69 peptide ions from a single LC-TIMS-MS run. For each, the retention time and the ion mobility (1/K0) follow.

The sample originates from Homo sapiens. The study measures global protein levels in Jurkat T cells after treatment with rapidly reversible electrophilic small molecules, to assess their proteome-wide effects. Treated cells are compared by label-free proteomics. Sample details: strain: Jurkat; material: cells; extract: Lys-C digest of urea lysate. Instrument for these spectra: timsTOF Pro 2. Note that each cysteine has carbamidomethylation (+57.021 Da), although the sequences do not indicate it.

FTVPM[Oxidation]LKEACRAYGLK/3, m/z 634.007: 30.5 min, 1/K0 0.906
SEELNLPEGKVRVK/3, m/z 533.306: 24.3 min, 1/K0 0.810
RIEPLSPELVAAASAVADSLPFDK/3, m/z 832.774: 51.5 min, 1/K0 1.075
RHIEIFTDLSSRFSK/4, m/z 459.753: 30.8 min, 1/K0 0.797
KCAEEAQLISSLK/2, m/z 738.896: 27.9 min, 1/K0 1.027
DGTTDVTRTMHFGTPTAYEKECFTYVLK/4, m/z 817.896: 35.8 min, 1/K0 1.039
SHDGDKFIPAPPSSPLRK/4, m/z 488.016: 24.8 min, 1/K0 0.819
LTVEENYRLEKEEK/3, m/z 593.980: 21.6 min, 1/K0 0.873
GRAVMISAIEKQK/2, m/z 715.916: 21.5 min, 1/K0 1.005
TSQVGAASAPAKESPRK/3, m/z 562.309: 13.3 min, 1/K0 0.854
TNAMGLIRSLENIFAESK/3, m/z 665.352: 51.7 min, 1/K0 0.851
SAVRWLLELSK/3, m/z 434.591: 38.1 min, 1/K0 0.771
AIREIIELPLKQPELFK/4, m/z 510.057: 38.9 min, 1/K0 0.839
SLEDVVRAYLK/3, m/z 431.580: 42.5 min, 1/K0 0.758
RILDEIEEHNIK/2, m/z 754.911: 26.7 min, 1/K0 1.030
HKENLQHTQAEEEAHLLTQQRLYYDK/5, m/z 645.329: 26.1 min, 1/K0 0.910
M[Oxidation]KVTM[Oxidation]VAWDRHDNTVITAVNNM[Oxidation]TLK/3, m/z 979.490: 41.8 min, 1/K0 1.175
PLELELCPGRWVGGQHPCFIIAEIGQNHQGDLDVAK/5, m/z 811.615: 42.5 min, 1/K0 1.058
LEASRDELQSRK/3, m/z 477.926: 15.4 min, 1/K0 0.762
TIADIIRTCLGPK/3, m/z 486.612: 38.6 min, 1/K0 0.822
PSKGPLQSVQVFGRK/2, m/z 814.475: 25.9 min, 1/K0 1.073
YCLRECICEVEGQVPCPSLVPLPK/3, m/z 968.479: 41.6 min, 1/K0 1.029
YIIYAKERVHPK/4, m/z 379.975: 18.0 min, 1/K0 0.747
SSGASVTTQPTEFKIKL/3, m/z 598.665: 32.8 min, 1/K0 0.861
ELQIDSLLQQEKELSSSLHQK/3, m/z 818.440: 39.2 min, 1/K0 1.056
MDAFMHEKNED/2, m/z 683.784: 21.1 min, 1/K0 0.960
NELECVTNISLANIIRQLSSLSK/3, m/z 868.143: 55.7 min, 1/K0 1.095
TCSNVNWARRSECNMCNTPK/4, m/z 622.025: 20.5 min, 1/K0 0.895
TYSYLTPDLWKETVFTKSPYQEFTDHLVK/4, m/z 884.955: 43.6 min, 1/K0 1.069
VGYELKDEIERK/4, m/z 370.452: 23.1 min, 1/K0 0.707
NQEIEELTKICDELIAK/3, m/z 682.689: 42.4 min, 1/K0 0.917
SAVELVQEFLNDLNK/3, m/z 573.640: 55.8 min, 1/K0 0.833
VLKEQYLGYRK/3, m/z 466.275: 20.2 min, 1/K0 0.796
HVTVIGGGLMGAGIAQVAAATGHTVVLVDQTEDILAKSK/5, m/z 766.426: 50.5 min, 1/K0 1.054
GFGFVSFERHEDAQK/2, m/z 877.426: 29.1 min, 1/K0 1.116
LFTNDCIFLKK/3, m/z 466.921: 32.3 min, 1/K0 0.745
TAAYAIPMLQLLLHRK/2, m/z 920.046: 43.9 min, 1/K0 1.206
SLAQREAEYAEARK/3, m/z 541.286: 19.2 min, 1/K0 0.838
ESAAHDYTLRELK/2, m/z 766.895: 21.9 min, 1/K0 1.048
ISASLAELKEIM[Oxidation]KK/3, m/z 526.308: 35.5 min, 1/K0 0.805
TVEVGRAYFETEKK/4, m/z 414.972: 22.9 min, 1/K0 0.732
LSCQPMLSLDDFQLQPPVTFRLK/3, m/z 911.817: 46.9 min, 1/K0 1.044
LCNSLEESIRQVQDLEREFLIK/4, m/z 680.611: 49.0 min, 1/K0 0.893
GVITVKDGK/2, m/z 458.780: 16.5 min, 1/K0 0.807
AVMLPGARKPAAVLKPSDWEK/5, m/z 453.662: 28.5 min, 1/K0 0.824
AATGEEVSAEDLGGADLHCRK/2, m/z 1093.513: 23.6 min, 1/K0 1.228
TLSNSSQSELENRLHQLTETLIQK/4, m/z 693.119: 42.1 min, 1/K0 0.905
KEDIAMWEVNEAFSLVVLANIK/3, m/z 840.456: 55.1 min, 1/K0 1.068
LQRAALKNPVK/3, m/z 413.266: 17.0 min, 1/K0 0.795
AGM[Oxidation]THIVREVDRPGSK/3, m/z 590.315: 15.2 min, 1/K0 0.820
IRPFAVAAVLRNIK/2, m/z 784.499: 35.8 min, 1/K0 1.099
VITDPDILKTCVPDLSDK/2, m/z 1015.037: 35.8 min, 1/K0 1.185
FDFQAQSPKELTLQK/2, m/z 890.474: 31.2 min, 1/K0 1.164
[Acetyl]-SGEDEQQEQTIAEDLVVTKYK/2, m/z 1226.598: 37.2 min, 1/K0 1.250
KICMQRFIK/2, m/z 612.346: 23.2 min, 1/K0 0.929
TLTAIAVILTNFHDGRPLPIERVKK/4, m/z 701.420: 41.8 min, 1/K0 0.944
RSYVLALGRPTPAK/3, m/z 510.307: 24.1 min, 1/K0 0.844
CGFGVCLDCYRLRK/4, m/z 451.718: 30.3 min, 1/K0 0.727
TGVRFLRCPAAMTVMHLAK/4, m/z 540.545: 31.8 min, 1/K0 0.850
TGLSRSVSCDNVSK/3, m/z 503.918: 17.4 min, 1/K0 0.782
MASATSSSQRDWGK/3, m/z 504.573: 17.3 min, 1/K0 0.797
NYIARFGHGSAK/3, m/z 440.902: 18.8 min, 1/K0 0.757
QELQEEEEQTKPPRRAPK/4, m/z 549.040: 16.0 min, 1/K0 0.838
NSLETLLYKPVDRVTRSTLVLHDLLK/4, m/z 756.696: 41.7 min, 1/K0 0.997
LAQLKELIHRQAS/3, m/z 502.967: 25.3 min, 1/K0 0.812
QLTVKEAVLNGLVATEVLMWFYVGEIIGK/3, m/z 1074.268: 56.7 min, 1/K0 1.109
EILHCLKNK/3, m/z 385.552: 17.6 min, 1/K0 0.717
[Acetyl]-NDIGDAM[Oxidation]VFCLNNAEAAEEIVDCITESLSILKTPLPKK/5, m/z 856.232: 56.5 min, 1/K0 0.990
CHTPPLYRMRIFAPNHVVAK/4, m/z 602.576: 27.7 min, 1/K0 0.933